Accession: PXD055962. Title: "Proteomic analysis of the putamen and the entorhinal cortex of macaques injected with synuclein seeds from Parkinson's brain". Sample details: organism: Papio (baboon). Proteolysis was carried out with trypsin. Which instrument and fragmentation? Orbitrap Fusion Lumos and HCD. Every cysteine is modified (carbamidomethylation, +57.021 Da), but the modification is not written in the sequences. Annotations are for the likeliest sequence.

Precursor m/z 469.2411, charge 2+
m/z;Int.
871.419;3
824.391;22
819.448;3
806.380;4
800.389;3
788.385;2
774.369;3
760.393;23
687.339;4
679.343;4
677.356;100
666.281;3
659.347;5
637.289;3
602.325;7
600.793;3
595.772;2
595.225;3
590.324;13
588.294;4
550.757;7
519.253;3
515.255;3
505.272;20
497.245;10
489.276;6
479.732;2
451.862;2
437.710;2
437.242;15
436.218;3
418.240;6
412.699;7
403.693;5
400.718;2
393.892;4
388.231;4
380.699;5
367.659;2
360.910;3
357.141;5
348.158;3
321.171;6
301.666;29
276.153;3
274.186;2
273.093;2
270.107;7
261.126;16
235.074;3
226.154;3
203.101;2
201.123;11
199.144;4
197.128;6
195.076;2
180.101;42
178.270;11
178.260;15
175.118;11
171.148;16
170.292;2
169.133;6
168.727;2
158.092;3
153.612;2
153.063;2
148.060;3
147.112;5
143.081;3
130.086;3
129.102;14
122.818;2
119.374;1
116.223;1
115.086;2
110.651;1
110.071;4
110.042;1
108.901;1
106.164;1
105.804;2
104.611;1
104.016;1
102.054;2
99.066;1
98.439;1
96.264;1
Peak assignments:
y1-NH3: 158.09
y1: 175.12
b2-CH4SO: 197.13
b2: 261.13
y2: 274.19
b3: 348.16
y7-CH4SO^2: 380.70
y3: 388.23
y7-H2O^2: 403.69
y7^2: 412.70
precursor-CH4SO^2: 437.24
y4: 489.28
y5: 590.32
y6-H2O: 659.35
y6: 677.36
y7-CH4SO: 760.39
y7-H2O: 806.38
y7: 824.39
ID: IM[+15.9949]STTNVR
Confidence: secure, 99%
Modified residues: oxidation on M2
Chemical formula: C37H68N12O14S
Error: -2.4 ppm
Explained intensity: 42%
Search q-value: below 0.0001
Source protein: Vesicular glutamate transporter 1 (SLC17A7, A0A0A0MUK5)
Precursor neutral mass: 936.468 Da
Stretches of unproven order: none